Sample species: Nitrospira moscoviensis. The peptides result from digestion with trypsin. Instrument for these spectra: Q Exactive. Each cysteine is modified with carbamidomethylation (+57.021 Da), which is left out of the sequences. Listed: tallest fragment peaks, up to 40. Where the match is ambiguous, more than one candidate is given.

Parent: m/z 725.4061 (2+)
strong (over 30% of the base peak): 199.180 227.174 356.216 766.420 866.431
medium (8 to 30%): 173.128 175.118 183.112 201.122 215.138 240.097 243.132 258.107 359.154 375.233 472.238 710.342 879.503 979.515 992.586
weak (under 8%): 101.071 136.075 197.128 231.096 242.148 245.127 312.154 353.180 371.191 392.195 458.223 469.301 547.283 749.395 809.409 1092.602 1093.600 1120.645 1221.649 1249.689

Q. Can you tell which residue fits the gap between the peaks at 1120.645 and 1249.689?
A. They sit 129.044 apart, and that matches glutamate (E) (residue mass 129.043).

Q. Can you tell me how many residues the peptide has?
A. A total of 12 residues.

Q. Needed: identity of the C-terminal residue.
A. It is arginine (R).

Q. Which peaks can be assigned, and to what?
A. 175.118 (y1 +R) | 375.233 (y3 +VT) | 766.420 (y6 +PFF) | 879.503 (y7 +I) | 992.586 (y8 +L) | 1120.645 (y9 +Q) | 1249.689 (y10 +E) | 201.122 (b2 +VT) | 458.223 (b4 +EQ) | 749.395 (y6-NH3) | 183.112 (b2-H2O) | 312.154 (b3-H2O) | 173.128 (a2) | 231.096 (internal TE) | 240.097 (internal EQ-H2O) | 242.148 (internal QL) | 245.127 (internal PF) | 258.107 (internal EQ) | 353.180 (internal EQL-H2O) | 359.154 (internal TEQ) | 371.191 (internal EQL) | 392.195 (internal PFF) | 472.238 (internal TEQL) | 101.071 (Imm-Q)

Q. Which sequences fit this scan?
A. VTEQLIPFFVTR
Confidence in the match: high
Probably mixed in: LLEIIGVYGDSLR [z=2] - 227.174 (b2) | 356.216 (b3) | 469.301 (b4) | 547.283 (y5) | 710.342 (y6) | 809.409 (y7) | 866.431 (y8) | 979.515 (y9) | 1092.602 (y10) | 1221.649 (y11)